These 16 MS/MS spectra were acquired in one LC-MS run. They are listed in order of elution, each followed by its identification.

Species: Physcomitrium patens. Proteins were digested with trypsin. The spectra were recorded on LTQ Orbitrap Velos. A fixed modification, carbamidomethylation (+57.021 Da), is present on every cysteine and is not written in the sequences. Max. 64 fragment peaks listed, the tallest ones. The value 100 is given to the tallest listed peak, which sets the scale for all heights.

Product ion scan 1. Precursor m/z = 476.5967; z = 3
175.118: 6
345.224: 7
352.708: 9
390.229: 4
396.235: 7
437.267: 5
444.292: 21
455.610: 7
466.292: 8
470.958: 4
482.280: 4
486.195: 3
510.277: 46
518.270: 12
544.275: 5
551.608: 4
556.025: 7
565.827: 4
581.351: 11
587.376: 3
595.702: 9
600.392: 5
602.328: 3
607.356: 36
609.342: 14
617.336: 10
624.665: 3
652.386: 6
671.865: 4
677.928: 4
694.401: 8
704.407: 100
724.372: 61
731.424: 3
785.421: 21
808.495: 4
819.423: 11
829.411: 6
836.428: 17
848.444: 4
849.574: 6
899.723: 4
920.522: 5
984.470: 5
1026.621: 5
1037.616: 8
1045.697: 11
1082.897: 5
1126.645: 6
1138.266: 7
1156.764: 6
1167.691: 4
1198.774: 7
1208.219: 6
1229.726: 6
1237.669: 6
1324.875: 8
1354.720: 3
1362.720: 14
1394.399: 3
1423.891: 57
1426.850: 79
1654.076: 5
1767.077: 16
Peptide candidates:
- RPAANVDPYVVAR (secure)
Theoretical neutral mass: 1426.7681 Da; Matched intensity: 41%; Bond coverage: 8 of 12
Marked peaks: 175.118 (y1), 345.224 (y3), 444.292 (y4), 607.356 (y5), 704.407 (y6), 352.708 (y6++), 396.235 (b4), 510.277 (b5), 609.342 (b6), 724.372 (b7), 482.280 (a5), 581.351 (a6)

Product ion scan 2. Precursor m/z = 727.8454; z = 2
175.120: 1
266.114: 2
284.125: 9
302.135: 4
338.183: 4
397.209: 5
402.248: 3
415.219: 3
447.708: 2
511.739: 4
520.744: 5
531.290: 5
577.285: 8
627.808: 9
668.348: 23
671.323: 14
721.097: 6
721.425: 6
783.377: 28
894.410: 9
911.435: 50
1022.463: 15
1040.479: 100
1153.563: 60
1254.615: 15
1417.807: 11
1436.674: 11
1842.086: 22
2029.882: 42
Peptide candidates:
- [+42.0106]-ASTLEQDHENIR (secure)
Theoretical neutral mass: 1453.6797 Da; Matched intensity: 78%; Bond coverage: 10 of 11; Species: Physcomitrium patens
Marked peaks: 175.120 (y1), 402.248 (y3), 531.290 (y4), 668.348 (y5), 783.377 (y6), 911.435 (y7), 1040.479 (y8), 520.744 (y8++), 1153.563 (y9), 577.285 (y9++), 1254.615 (y10), 627.808 (y10++), 671.323 (y11++), 302.135 (b3), 415.219 (b4), 894.410 (y7-NH3), 447.708 (y7-NH3++), 1022.463 (y8-H2O), 511.739 (y8-H2O++), 284.125 (b3-H2O), 397.209 (b4-H2O)

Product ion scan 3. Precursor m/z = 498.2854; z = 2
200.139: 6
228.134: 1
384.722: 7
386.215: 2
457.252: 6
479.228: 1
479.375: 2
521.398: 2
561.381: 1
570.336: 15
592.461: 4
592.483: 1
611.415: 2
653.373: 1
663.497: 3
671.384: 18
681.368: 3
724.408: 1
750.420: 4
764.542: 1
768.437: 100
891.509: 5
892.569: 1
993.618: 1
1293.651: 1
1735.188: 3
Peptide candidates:
- NLPTLAGGPR (secure)
Theoretical neutral mass: 994.5560 Da; Matched intensity: 83%; Bond coverage: 5 of 9; Species: Physcomitrium patens
Marked peaks: 386.215 (y4), 457.252 (y5), 570.336 (y6), 671.384 (y7), 768.437 (y8), 384.722 (y8++), 228.134 (b2), 653.373 (y7-H2O), 750.420 (y8-H2O), 200.139 (a2)

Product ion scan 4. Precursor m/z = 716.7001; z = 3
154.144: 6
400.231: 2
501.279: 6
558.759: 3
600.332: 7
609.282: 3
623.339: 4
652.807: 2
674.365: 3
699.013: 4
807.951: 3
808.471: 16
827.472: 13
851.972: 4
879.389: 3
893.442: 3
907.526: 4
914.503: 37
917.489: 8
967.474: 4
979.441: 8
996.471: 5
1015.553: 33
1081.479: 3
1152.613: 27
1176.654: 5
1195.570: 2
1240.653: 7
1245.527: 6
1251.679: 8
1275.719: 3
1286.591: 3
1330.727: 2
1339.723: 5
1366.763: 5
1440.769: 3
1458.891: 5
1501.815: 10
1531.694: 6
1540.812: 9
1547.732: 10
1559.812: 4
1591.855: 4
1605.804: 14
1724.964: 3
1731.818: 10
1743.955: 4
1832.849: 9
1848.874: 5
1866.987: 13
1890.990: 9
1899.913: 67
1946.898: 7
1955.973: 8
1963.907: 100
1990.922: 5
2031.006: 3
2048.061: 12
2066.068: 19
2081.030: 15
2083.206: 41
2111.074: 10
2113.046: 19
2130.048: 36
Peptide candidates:
- QEM[+15.9949]ELHLVHTSINVTPQR (secure)
Theoretical neutral mass: 2147.0793 Da; Matched intensity: 28%; Bond coverage: 11 of 17
Marked peaks: 400.231 (y3), 501.279 (y4), 827.472 (y7), 914.503 (y8), 1015.553 (y9), 1152.613 (y10), 1251.679 (y11), 1501.815 (y13), 807.951 (y14++), 1743.955 (y15), 1890.990 (y16), 996.471 (b8), 674.365 (y12-NH3++), 879.389 (b7-H2O), 979.441 (b8-NH3), 558.759 (b9-NH3++), 609.282 (b10-NH3++), 652.807 (b11-NH3++), 1731.818 (b15-NH3), 1955.973 (b17-H2O)

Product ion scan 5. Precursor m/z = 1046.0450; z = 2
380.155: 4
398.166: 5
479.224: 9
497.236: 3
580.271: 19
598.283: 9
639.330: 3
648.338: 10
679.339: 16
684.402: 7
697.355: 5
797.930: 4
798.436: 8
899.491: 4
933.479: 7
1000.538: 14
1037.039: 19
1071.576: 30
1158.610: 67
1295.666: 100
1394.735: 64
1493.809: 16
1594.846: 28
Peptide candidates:
- [-17.0265]-QNATVTVVHSATTNPAEIVR (secure)
Theoretical neutral mass: 2090.0756 Da; Matched intensity: 100%; Bond coverage: 10 of 19; Species: Physcomitrium patens
Marked peaks: 684.402 (y6), 899.491 (y8), 1000.538 (y9), 1071.576 (y10), 1158.610 (y11), 1295.666 (y12), 648.338 (y12++), 1394.735 (y13), 1493.809 (y14), 1594.846 (y15), 797.930 (y15++), 398.166 (b4), 497.236 (b5), 598.283 (b6), 697.355 (b7), 933.479 (b9), 639.330 (y12-H2O++), 380.155 (b4-H2O), 479.224 (b5-H2O), 580.271 (b6-H2O), 679.339 (b7-H2O), 1037.039 (precursor-H2O++), 798.436 (y15++ iso1)

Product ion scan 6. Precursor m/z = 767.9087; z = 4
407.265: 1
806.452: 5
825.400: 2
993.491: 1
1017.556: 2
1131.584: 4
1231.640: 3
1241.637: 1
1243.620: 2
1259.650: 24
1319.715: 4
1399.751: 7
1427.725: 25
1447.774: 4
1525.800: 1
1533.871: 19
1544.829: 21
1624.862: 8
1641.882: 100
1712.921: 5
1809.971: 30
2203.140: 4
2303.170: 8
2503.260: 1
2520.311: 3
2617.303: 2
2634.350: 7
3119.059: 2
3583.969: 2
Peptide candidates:
- [-17.0265]-QPLLNTRPNNQPAPPGAPAQNPPSRPTVR (probable)
Theoretical neutral mass: 3067.6064 Da; Matched intensity: 73%; Bond coverage: 11 of 28; Species: Physcomitrium patens
Marked peaks: 1319.715 (y12), 1447.774 (y14), 1544.829 (y15), 1641.882 (y16), 1712.921 (y17), 1809.971 (y18), 2520.311 (y24), 2634.350 (y25), 806.452 (b7), 1017.556 (b9), 1131.584 (b10), 1259.650 (b11), 1624.862 (y16-NH3), 1241.637 (b11-H2O)

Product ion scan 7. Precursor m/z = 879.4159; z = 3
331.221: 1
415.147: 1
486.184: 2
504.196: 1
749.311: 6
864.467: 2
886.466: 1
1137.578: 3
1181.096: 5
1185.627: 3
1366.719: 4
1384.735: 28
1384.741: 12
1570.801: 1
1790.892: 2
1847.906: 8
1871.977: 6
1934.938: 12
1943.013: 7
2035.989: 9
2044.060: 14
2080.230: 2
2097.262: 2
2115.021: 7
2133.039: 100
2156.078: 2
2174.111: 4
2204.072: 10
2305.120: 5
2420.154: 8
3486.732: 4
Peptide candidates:
- SEDTAPTSGGYADPTSAFPGAPIDRR (probable)
Theoretical neutral mass: 2635.2150 Da; Matched intensity: 74%; Bond coverage: 11 of 25; Species: Physcomitrium patens
Marked peaks: 331.221 (y2), 1384.735 (y13), 1570.801 (y15), 1790.892 (y17), 1847.906 (y18), 1934.938 (y19), 2035.989 (y20), 2133.039 (y21), 2204.072 (y22), 2305.120 (y23), 2420.154 (y24), 504.196 (b5), 864.467 (y8-NH3), 1366.719 (y13-H2O), 2115.021 (y21-H2O), 415.147 (b4-H2O), 486.184 (b5-H2O)

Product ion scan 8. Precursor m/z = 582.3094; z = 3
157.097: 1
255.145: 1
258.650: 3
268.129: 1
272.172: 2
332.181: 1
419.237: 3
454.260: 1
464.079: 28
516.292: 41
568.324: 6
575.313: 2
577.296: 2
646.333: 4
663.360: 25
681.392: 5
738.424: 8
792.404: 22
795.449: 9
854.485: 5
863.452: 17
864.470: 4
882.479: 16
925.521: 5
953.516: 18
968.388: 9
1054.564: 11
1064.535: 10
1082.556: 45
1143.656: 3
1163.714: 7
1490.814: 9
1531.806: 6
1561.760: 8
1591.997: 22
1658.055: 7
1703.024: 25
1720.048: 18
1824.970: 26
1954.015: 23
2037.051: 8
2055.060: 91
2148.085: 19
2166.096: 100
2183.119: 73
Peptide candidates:
- NVRPTLGGSAEFPFPR (secure)
Theoretical neutral mass: 1743.9057 Da; Matched intensity: 33%; Bond coverage: 10 of 15; Species: Physcomitrium patens
Marked peaks: 272.172 (y2), 419.237 (y3), 516.292 (y4), 258.650 (y4++), 663.360 (y5), 332.181 (y5++), 792.404 (y6), 863.452 (y7), 1531.806 (y14), 568.324 (b5), 738.424 (b7), 795.449 (b8), 882.479 (b9), 953.516 (b10), 1082.556 (b11), 255.145 (y2-NH3), 646.333 (y5-NH3), 864.470 (b9-H2O), 854.485 (a9), 925.521 (a10), 1054.564 (a11)

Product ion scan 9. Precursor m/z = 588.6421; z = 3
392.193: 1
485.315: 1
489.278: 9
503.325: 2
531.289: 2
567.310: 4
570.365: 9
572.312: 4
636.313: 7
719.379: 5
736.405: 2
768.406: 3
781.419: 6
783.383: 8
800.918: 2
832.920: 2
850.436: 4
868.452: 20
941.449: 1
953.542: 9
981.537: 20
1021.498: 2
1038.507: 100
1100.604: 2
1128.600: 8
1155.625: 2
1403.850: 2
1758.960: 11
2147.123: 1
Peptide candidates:
- VELRPADSLFM[+15.9949]GGISR (probable)
Theoretical neutral mass: 1762.9036 Da; Matched intensity: 46%; Bond coverage: 7 of 15; Species: Physcomitrium patens
Marked peaks: 489.278 (y5), 636.313 (y6), 783.383 (y7), 392.193 (y7++), 768.406 (y14++), 832.920 (y15++), 781.419 (b7), 868.452 (b8), 981.537 (b9), 1128.600 (b10), 572.312 (y6-CH4SO), 719.379 (y7-CH4SO), 736.405 (y14-CH4SO++), 850.436 (b8-H2O), 953.542 (a9), 1100.604 (a10), 567.310 (precursor-CH4SO+++)

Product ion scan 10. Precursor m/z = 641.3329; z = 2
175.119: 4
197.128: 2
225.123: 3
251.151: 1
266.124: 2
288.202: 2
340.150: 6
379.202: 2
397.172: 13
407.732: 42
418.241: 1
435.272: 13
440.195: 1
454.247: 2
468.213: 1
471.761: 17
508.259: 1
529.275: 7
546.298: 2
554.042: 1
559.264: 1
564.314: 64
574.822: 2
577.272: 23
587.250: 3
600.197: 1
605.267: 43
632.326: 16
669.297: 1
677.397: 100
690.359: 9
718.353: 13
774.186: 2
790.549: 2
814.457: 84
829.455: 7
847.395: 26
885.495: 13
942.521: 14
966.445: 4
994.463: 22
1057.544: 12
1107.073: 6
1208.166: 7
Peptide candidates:
- [-17.0265]-QLDGAHIEFLR (secure)
Theoretical neutral mass: 1280.6513 Da; Matched intensity: 93%; Bond coverage: 9 of 10
Marked peaks: 175.119 (y1), 288.202 (y2), 435.272 (y3), 564.314 (y4), 677.397 (y5), 814.457 (y6), 407.732 (y6++), 885.495 (y7), 942.521 (y8), 471.761 (y8++), 1057.544 (y9), 529.275 (y9++), 225.123 (b2), 340.150 (b3), 397.172 (b4), 468.213 (b5), 605.267 (b6), 718.353 (b7), 847.395 (b8), 994.463 (b9), 418.241 (y3-NH3), 546.298 (y4-H2O), 197.128 (a2), 577.272 (a6), 690.359 (a7), 632.326 (precursor-H2O++), 251.151 (int HI), 266.124 (int GAH)

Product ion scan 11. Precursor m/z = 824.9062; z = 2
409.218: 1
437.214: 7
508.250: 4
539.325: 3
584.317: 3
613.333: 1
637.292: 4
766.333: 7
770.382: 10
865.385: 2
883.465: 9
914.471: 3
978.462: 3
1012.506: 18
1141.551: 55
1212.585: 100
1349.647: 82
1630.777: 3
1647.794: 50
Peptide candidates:
- [+42.0106]-ASVHAEELGEFYVR (probable)
Theoretical neutral mass: 1647.7893 Da; Matched intensity: 82%; Bond coverage: 7 of 13; Species: Physcomitrium patens
Marked peaks: 584.317 (y4), 770.382 (y6), 883.465 (y7), 1012.506 (y8), 1141.551 (y9), 1212.585 (y10), 1349.647 (y11), 437.214 (b4), 508.250 (b5), 637.292 (b6), 766.333 (b7), 409.218 (a4)

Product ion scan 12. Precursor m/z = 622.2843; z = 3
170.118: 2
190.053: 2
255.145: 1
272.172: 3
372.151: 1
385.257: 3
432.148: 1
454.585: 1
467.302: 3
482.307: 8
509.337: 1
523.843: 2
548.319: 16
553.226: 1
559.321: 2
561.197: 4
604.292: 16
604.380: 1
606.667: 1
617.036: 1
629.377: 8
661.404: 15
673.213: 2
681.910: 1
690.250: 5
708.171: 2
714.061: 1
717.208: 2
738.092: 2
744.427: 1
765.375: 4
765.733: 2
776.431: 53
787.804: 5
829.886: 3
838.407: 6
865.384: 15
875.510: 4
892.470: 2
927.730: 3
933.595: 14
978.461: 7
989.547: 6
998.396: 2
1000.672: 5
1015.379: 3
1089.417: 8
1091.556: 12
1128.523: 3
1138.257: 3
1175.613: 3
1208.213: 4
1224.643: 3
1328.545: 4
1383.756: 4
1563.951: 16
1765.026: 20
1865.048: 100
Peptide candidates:
- [+42.0106]-M[+15.9949]QNEEGENVDLYIPR (secure)
Theoretical neutral mass: 1863.8309 Da; Matched intensity: 33%; Bond coverage: 11 of 14; Species: Physcomitrium patens
Marked peaks: 272.172 (y2), 385.257 (y3), 548.319 (y4), 661.404 (y5), 776.431 (y6), 875.510 (y7), 989.547 (y8), 1175.613 (y10), 838.407 (y14++), 190.053 (b1), 432.148 (b3), 561.197 (b4), 690.250 (b5), 1089.417 (b9), 255.145 (y2-NH3), 765.375 (y13-H2O++), 829.886 (y14-NH3++), 673.213 (b5-NH3), 372.151 (int QNE)

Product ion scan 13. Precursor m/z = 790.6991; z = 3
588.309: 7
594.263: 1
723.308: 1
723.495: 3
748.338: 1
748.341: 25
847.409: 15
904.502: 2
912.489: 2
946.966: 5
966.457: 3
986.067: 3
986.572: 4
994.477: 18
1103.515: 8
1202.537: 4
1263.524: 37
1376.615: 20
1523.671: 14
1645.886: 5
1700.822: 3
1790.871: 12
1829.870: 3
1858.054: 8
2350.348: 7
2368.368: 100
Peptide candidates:
- [-17.0265]-QDVSQEGNHGLDIFVCGDQIR (probable)
Theoretical neutral mass: 2369.0706 Da; Matched intensity: 45%; Bond coverage: 7 of 20; Species: Physcomitrium patens
Marked peaks: 588.309 (y5), 748.341 (y6), 847.409 (y7), 994.477 (y8), 1700.822 (y15), 1829.870 (y16), 1263.524 (b12), 1376.615 (b13), 1523.671 (b14)

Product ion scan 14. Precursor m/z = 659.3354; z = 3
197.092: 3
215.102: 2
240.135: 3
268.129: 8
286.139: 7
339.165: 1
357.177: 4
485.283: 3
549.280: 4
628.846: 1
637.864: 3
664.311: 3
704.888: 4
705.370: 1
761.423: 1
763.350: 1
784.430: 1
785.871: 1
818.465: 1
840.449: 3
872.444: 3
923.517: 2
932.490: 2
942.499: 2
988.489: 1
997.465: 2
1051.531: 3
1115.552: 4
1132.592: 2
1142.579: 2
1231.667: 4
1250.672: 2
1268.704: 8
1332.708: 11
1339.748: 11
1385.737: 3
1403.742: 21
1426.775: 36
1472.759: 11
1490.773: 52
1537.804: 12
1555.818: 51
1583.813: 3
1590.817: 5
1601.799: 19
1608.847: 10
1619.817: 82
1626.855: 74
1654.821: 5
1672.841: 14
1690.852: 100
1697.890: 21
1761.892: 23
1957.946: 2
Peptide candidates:
- [+42.0106]-ATAAESATVQALRDVM[+15.9949]QR (secure)
Theoretical neutral mass: 1974.9793 Da; Matched intensity: 89%; Bond coverage: 10 of 17; Species: Physcomitrium patens
Marked peaks: 549.280 (y4), 664.311 (y5), 1132.592 (y9), 1231.667 (y10), 1332.708 (y11), 1403.742 (y12), 1490.773 (y13), 1619.817 (y14), 1690.852 (y15), 1761.892 (y16), 215.102 (b2), 286.139 (b3), 357.177 (b4), 485.283 (y4-CH4SO), 1115.552 (y9-NH3), 1268.704 (y11-CH4SO), 1339.748 (y12-CH4SO), 1385.737 (y12-H2O), 1426.775 (y13-CH4SO), 1472.759 (y13-H2O), 1555.818 (y14-CH4SO), 1601.799 (y14-H2O), 1626.855 (y15-CH4SO), 1672.841 (y15-H2O), 1697.890 (y16-CH4SO), 872.444 (y16-H2O++), 197.092 (b2-H2O), 268.129 (b3-H2O), 339.165 (b4-H2O)

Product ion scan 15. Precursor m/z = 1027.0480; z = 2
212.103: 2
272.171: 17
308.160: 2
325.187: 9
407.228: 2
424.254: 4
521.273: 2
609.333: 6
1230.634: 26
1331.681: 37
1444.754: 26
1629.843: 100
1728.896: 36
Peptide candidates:
- NPLVGGAITGAALSLTETDPR (probable)
Theoretical neutral mass: 2052.0851 Da; Matched intensity: 100%; Bond coverage: 7 of 20
Marked peaks: 272.171 (y2), 1230.634 (y12), 1331.681 (y13), 1444.754 (y14), 1629.843 (y17), 1728.896 (y18), 212.103 (b2), 325.187 (b3), 424.254 (b4), 609.333 (b7), 308.160 (b3-NH3), 407.228 (b4-NH3), 521.273 (b6-NH3)

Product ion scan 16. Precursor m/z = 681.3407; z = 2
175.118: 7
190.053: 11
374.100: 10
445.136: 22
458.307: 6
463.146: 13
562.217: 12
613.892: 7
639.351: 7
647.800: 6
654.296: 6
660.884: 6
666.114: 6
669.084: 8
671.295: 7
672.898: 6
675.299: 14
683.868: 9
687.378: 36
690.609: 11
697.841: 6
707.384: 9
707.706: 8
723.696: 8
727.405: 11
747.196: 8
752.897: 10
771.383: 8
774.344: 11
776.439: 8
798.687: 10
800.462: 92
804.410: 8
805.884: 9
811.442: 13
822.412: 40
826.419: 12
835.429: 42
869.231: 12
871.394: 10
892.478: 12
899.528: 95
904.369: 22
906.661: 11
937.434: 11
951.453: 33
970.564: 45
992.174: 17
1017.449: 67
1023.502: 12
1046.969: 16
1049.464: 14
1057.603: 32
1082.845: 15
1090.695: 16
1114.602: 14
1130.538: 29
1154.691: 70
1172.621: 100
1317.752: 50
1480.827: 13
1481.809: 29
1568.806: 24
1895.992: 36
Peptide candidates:
- [+42.0106]-M[+15.9949]DSAVLNDIIGR (secure)
Theoretical neutral mass: 1360.6657 Da; Matched intensity: 46%; Bond coverage: 10 of 11; Species: Physcomitrium patens
Marked peaks: 175.118 (y1), 458.307 (y4), 687.378 (y6), 800.462 (y7), 899.528 (y8), 970.564 (y9), 1057.603 (y10), 1172.621 (y11), 190.053 (b1), 463.146 (b4), 562.217 (b5), 675.299 (b6), 904.369 (b8), 1017.449 (b9), 1130.538 (b10), 374.100 (b3-H2O), 445.136 (b4-H2O)